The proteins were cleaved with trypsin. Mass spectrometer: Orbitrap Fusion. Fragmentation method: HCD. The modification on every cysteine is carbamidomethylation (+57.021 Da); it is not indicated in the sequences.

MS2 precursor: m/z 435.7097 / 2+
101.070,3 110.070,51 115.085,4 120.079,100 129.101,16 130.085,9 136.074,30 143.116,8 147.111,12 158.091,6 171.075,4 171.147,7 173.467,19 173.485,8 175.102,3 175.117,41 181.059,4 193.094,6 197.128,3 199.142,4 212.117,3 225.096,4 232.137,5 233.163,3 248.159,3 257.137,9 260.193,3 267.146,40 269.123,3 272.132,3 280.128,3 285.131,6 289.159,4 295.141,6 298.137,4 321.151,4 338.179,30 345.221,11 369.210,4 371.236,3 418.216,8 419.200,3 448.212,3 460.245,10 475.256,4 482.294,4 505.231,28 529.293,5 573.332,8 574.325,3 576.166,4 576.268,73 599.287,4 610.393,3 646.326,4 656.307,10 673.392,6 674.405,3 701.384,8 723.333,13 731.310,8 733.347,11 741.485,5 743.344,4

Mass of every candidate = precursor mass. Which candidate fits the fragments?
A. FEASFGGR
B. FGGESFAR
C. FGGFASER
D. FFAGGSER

Candidate D. Counting the matched b and y ions gives 4 for A, 2 for B, 2 for C and 6 for D.

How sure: 0.98
Peak labels:
imm. F 120.079
y1-17 158.091
y1 175.117
a2 267.146
b2 295.141
a3 338.179
y4 448.212
y5 505.231
y6 576.268
y7 723.333